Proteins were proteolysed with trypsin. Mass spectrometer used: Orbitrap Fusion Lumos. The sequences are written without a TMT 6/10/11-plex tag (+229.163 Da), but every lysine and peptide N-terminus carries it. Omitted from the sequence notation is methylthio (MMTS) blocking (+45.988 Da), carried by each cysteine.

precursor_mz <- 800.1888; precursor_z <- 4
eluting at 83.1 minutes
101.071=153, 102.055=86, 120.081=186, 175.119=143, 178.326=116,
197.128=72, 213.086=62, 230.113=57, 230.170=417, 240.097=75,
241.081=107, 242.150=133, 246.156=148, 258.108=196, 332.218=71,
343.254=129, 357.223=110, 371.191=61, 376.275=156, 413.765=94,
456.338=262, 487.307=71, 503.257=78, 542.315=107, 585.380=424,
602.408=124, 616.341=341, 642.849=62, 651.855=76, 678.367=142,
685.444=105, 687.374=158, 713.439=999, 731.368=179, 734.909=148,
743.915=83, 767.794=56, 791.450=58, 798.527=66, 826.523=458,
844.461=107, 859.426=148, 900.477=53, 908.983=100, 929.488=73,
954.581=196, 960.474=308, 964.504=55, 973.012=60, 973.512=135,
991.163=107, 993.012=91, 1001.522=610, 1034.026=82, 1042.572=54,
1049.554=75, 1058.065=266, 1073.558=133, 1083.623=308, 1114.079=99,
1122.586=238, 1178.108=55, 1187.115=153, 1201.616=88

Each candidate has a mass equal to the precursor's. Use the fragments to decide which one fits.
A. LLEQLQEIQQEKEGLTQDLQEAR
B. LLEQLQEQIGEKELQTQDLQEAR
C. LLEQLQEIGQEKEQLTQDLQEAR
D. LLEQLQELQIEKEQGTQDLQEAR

LLEQLQEIGQEKEQLTQDLQEAR, candidate C. Count the b and y ions that match: 18 for A, 19 for B, 22 for C and 17 for D.

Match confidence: high, 99%
Marked peaks: 101.071 immonium Q; 102.055 immonium E; 175.119 y1; 230.113 int TQ; 230.170 intact tag; 240.097 int EQ-H2O; 242.150 int QL; 246.156 y2; 258.108 int EQ; 343.254 b1; 371.191 int LEQ; 456.338 b2; 487.307 int EK; 503.257 y4; 585.380 b3; 616.341 y5; 685.444 a4; 713.439 b4; 731.368 y6; 798.527 a5; 826.523 b5; 844.461 y12^2; 859.426 y7; 900.477 y13-NH3^2; 908.983 y13^2; 954.581 b6; 960.474 y8; 964.504 y14-NH3^2; 973.012 y14^2; 973.512 y14^2 isotope; 993.012 y15-NH3^2; 1001.522 y15^2; 1049.554 y16-NH3^2; 1058.065 y16^2; 1073.558 y9; 1083.623 b7; 1114.079 y17-NH3^2; 1122.586 y17^2; 1178.108 y18-NH3^2; 1201.616 y10